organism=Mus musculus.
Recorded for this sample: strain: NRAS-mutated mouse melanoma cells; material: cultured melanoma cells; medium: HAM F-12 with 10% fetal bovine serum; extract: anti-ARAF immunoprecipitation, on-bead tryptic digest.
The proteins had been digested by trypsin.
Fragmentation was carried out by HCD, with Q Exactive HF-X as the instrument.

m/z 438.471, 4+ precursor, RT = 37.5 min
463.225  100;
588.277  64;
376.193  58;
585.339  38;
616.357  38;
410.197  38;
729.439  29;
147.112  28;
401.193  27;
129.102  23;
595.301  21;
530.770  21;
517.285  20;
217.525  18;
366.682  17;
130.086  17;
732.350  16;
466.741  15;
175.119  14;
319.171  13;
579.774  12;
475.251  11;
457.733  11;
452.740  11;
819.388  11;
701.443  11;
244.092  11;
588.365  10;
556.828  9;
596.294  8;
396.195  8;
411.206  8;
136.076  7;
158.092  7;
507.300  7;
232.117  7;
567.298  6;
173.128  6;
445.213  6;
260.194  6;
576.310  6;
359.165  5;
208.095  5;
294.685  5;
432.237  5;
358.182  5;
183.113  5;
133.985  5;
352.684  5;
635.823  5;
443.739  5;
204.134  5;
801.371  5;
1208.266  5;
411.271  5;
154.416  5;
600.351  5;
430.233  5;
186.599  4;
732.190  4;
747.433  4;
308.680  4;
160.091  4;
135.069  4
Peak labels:
136.076  imm. Y
158.092  y1-NH3+
160.091  y3++
175.119  y1+
232.117  y5++
244.092  int QD
319.171  y3+
358.182  y4-H2O+
359.165  y4-NH3+
366.682  b5++
376.193  y4+
401.193  b6-H2O++
410.197  b6++
432.237  b3+
445.213  y5-H2O+
457.733  b7-H2O++
463.225  y5+
466.741  b7++
530.770  b8++
576.310  y6+
579.774  b9-NH3++
588.277  b9++
595.301  b4+
635.823  b10-H2O++
732.350  b5+
801.371  b6-H2O+
819.388  b6+
First choice: RQFYHSIQDLSGGSR - near certain
Chemical formula: C75H115N25O24; Theoretical neutral mass: 1749.8547 Da; Share of listed intensity explained: 56%; Backbone bonds with an ion: 11 of 14; Source protein: Serine/threonine-protein kinase A-Raf (Araf, P04627); Position in protein: 152-166; Species: Mus musculus; Precursor neutral mass: 1749.855 Da